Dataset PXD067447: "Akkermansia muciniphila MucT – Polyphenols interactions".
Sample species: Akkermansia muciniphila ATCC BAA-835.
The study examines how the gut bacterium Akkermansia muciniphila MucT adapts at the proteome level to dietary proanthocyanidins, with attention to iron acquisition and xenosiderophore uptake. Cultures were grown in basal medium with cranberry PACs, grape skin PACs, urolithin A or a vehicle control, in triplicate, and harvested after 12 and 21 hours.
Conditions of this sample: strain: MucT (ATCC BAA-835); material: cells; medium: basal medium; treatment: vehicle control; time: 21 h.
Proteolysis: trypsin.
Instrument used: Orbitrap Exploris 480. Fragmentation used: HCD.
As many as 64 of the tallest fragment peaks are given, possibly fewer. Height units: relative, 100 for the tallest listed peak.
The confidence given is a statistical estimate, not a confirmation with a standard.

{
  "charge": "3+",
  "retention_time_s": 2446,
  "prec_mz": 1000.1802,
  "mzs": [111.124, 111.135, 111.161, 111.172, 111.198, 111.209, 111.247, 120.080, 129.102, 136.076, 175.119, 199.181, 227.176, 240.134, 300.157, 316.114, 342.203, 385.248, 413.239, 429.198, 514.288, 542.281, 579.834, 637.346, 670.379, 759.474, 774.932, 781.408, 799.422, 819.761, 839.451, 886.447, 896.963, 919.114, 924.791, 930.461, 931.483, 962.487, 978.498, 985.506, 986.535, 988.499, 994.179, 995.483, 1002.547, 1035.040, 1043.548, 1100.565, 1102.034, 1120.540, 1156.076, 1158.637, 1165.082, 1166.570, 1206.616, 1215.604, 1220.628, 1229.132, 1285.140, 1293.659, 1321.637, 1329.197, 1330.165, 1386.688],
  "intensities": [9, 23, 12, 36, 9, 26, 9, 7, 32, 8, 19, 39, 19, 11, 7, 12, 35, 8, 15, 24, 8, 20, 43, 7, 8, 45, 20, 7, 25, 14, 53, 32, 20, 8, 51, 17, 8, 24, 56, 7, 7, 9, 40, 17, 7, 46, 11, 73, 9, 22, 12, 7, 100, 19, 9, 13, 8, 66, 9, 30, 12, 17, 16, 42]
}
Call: LLDAEKEMLYDEFKDRAGDLVTGTIR
Posterior probability: 99%
Calculated mass: 2997.5117 Da
Error: +2.3 ppm
Protein match: Transcription termination/antitermination protein NusA (nusA, B2UQQ4)
Position in protein: 123-148
Organism: Akkermansia muciniphila
Neutral mass: 2997.519 Da
Order not fixed by the main ion series: F13-K14, R16-D19, L20-I25
Peaks accounted for: 1165.082: y20²⁺, 1100.565: y19²⁺, 1229.132: y21²⁺, 978.498: y17²⁺, 839.451: y15²⁺, 924.791: y24³⁺, 1035.040: y18²⁺, 759.474: y7, 579.834: y11²⁺, 1386.688: y24²⁺, 994.179: precursor-H2O³⁺, 199.181: a2, 342.203: b3, 886.447: y23³⁺, 1293.659: y22²⁺, 799.422: b7, 429.198: int. LDAE, 962.487: y25³⁺, 1120.540: b19²⁺, 896.963: y16²⁺, 542.281: b5, 774.932: y14²⁺, 175.119: y1, 227.176: b2, 930.461: b8, 413.239: b4, 316.114: int. DAE, 1156.076: y20-H2O²⁺, 1321.637: b11, 1043.548: b9, 1285.140: y22-NH3²⁺, 1206.616: b10, 514.288: a5, 1220.628: y21-NH3²⁺, 670.379: b6, 385.248: a4, 136.076: immonium Y, 120.080: immonium F, 781.408: b7-H2O, 637.346: y12²⁺, 300.157: int. LDA